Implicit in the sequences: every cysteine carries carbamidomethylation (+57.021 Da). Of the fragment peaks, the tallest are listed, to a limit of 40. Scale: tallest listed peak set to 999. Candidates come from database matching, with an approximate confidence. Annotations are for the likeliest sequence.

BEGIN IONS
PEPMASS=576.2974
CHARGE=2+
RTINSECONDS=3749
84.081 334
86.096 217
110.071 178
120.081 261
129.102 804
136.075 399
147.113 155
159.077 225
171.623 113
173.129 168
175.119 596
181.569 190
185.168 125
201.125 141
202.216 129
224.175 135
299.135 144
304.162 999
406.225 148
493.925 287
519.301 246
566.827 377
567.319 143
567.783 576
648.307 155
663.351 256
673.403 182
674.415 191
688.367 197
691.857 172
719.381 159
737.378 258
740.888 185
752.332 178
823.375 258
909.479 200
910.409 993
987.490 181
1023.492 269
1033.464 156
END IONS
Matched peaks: y1 = 175.119, y2 = 304.162, y5 = 752.332, y6 = 823.375, y7 = 910.409, y8 = 1023.492, b2-H2O = 224.175, precursor-NH3++ = 567.783, SA internal = 159.077, LS-CO internal = 173.129, LS internal = 201.125, imm. K-NH3 = 84.081, imm. L/I = 86.096, imm. F = 120.081
Candidate: KLSAWFDER - 99%
Formula: C53H78N14O15
Calculated mass: 1150.5771 Da
Intensity explained: 48%
Backbone bonds with an ion: 6 of 8
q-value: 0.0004
Source protein: CMP-N-acetylneuraminate-beta-galactosamide-alpha-2,3-sialyltransferase 1 (ST3GAL1, Q11201)
Position in protein: 69-77
Neutral mass: 1150.580 Da
Order taken from the database: W5-D7

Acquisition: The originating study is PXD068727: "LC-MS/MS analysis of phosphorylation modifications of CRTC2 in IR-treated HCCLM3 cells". The sample was sourced from Homo sapiens. The sample: strain: HCCLM3; material: cells; treatment: ionizing irradiation; extract: CRTC2 pull-down, tryptic digest. Protein digestion was performed with trypsin. The instrument was Orbitrap Eclipse, and the fragmentation method was HCD.